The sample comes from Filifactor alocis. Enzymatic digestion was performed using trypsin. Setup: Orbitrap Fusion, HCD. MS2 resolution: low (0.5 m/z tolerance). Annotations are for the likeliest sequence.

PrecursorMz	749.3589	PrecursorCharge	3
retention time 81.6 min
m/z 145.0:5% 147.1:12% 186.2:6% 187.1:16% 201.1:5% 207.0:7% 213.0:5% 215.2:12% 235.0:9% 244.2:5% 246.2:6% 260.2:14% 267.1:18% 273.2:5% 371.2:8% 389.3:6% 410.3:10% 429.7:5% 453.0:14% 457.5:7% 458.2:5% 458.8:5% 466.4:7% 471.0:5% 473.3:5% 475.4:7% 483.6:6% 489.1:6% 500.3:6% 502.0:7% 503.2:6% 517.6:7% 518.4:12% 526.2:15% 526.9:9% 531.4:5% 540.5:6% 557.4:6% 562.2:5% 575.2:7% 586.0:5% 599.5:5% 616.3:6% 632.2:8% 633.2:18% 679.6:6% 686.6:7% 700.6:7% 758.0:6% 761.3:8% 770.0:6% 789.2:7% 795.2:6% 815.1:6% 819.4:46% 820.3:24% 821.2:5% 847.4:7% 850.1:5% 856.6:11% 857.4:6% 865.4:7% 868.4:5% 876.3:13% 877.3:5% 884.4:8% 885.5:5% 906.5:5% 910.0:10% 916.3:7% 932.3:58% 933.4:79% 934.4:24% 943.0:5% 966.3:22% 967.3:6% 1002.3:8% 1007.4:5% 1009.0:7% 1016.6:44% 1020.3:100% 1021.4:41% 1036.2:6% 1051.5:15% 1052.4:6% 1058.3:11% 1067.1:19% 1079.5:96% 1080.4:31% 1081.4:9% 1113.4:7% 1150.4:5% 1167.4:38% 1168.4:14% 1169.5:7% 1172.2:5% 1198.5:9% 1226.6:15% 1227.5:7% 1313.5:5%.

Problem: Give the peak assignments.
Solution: 147.1 y1 +K, 260.2 y2 +I, 389.3 y3 +E, 518.4 y4 +E, 876.3 y7 +QDD, 933.4 y8 +G, 1020.3 y9 +S, 1167.4 y10 +F, 943.0 y16²⁺, 1016.6 y17²⁺ +F, 1067.1 y18²⁺ +T, 215.2 b2 +IT, 819.4 b7, 410.3 b7²⁺, 932.3 b8 +I, 1079.5 b9 +F, 1226.6 b10 +F, 1313.5 b11 +S, 371.2 y3-H2O, 500.3 y4-H2O, 187.1 a2, 633.2 y5 or b5, 820.3 b7 13C, 877.3 y7 13C, 934.4 y8 13C, 1021.4 y9 13C, 1080.4 b9 13C, 1168.4 y10 13C, 1227.5 b10 13C

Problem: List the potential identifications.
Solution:
* ITFDRADIFFSGQDDEEIK: 99%

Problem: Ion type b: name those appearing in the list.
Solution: b2, b7, b8, b9, b10 and b11.

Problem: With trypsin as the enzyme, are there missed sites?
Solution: Cleavage did not occur after R5; the total is 1.

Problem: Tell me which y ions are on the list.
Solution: y1, y2, y3, y4, y7, y8, y9, y10, y16, y17 and y18.